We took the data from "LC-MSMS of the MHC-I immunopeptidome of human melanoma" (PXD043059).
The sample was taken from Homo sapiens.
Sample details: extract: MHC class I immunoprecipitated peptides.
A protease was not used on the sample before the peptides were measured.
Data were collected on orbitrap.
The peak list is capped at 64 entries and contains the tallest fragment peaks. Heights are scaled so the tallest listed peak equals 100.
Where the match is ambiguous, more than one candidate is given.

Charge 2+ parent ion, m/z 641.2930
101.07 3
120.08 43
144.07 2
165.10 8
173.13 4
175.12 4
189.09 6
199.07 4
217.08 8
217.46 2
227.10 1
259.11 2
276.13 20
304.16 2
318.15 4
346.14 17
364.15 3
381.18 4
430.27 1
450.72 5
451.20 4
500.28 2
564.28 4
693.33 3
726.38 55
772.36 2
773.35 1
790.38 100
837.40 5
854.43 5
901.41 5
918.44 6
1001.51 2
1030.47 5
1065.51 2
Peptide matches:
  DTFQPEIM[Oxidation]ER 99%
Modified residues: oxidation on M8 | Elemental formula: C54H84N14O20S | Monoisotopic mass: 1280.5707 Da | Intensity explained: 89% | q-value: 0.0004 | Protein match: Erbin (ERBIN, Q96RT1) | Protein positions: 774-783 | Species: Homo sapiens | Neutral mass: 1280.571 Da
Matched peaks: y(6) at 790.38; y(6)-CH4SO at 726.38; immonium F at 120.08; internal FQ at 276.13; b(3)-H2O at 346.14; b(2) at 217.08; y(7) at 918.44; a(2) at 189.09; y(7)-H2O(2+) at 450.72; y(7)-NH3 at 901.41; y(7)-CH4SO at 854.43; y(1) at 175.12; y(3) at 451.20; y(4) at 564.28; b(2)-H2O at 199.07; immonium Q at 101.07; b(3) at 364.15; y(5) at 693.33; y(8) at 1065.51; y(8)-CH4SO at 1001.51; y(4)-CH4SO at 500.28; y(6)-H2O at 772.36; y(2) at 304.16; y(6)-NH3 at 773.35; internal PE at 227.10